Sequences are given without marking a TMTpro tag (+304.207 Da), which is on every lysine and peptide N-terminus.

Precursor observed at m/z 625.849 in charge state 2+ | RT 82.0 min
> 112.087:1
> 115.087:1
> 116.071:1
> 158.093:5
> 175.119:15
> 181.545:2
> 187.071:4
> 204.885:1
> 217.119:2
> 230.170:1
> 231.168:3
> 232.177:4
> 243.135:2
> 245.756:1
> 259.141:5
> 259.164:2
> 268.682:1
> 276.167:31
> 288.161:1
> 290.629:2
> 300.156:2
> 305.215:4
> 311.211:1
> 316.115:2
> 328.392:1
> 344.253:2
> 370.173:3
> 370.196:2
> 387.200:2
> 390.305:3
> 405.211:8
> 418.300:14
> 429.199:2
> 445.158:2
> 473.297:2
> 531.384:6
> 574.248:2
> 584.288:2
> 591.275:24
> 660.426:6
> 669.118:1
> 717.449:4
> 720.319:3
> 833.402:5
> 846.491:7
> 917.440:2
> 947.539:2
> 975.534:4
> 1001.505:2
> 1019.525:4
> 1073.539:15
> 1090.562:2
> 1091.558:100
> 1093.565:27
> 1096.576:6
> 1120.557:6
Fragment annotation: 175.119 (y1), 276.167 (y2), 405.211 (y3), 591.275 (y5), 720.319 (y6), 833.402 (y7), 418.300 (b1), 531.384 (b2), 660.426 (b3), 717.449 (b4), 846.491 (b5), 975.534 (b6), 158.093 (y1-NH3), 259.141 (y2-NH3), 387.200 (y3-H2O), 574.248 (y5-NH3), 390.305 (a1), 947.539 (a6), 300.156 (internal LEG), 316.115 (internal EGE), 429.199 (internal LEGE), 445.158 (internal EGEE), 112.087 (imm(R-NH3)), 305.215 (cleaved tag)
Best candidate: LLEGEETR - almost certain, 99%
Molecular formula: C47[13C]7H92N12[15N]2O19
Calculated mass: 1249.6839 Da
Matched intensity: 43%
Cleavages seen: 7 of 7
Residues the ladder does not order: none

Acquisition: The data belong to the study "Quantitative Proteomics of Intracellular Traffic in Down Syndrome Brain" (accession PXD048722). The sample under study is from Mus musculus. Conditions of this sample: strain: Ts65Dn x B6C3F1 offspring; material: cerebral cortex synaptic fraction; extract: Triton-insoluble synaptic fraction. Digestion was done with trypsin. Instrument | Orbitrap Fusion.